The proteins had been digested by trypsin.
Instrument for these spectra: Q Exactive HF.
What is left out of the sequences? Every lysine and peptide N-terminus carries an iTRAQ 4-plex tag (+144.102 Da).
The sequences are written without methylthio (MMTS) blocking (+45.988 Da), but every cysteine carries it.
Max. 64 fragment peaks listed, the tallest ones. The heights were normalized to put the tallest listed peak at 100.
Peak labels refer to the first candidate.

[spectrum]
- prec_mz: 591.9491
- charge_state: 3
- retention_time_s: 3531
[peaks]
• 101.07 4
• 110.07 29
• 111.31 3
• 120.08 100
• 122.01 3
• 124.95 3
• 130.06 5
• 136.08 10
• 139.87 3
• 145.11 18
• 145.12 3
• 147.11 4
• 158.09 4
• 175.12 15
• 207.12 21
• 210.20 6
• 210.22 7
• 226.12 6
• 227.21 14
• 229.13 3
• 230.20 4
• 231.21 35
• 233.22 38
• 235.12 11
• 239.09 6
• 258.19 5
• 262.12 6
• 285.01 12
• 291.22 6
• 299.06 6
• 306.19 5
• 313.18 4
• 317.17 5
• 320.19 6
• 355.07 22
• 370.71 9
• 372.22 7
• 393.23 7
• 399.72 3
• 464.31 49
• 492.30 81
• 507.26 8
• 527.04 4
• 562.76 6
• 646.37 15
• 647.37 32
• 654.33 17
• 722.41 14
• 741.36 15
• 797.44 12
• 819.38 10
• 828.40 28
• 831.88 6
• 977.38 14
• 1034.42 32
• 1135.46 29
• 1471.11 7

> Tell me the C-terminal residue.
R, that is, arginine.

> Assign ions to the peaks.
m/z 175.12: y(1) +R
m/z 393.23: y(3) +FA
m/z 507.26: y(4) +N
m/z 654.33: y(5) +F
m/z 741.36: y(6) +S
m/z 828.40: y(7) +S
m/z 1034.42: y(9) +GC
m/z 1135.46: y(10) +T
m/z 258.19: b(1) +L
m/z 492.30: b(3) +PH
m/z 320.19: b(4)^2 +F
m/z 370.71: b(5)^2 +T
m/z 797.44: b(6) +G
m/z 158.09: y(1)-NH3
m/z 229.13: y(2)-NH3
m/z 722.41: b(5)-H2O
m/z 230.20: a(1)
m/z 464.31: a(3)
m/z 207.12: int. PH-CO
m/z 235.12: int. PH
m/z 262.12: int. FN
m/z 110.07: immonium H
m/z 120.08: immonium F
m/z 145.11: intact tag

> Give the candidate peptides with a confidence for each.
LPHFTGCSSFNFAR
Match probability: 99%

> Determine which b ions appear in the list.
b1, b3, b4, b5 and b6.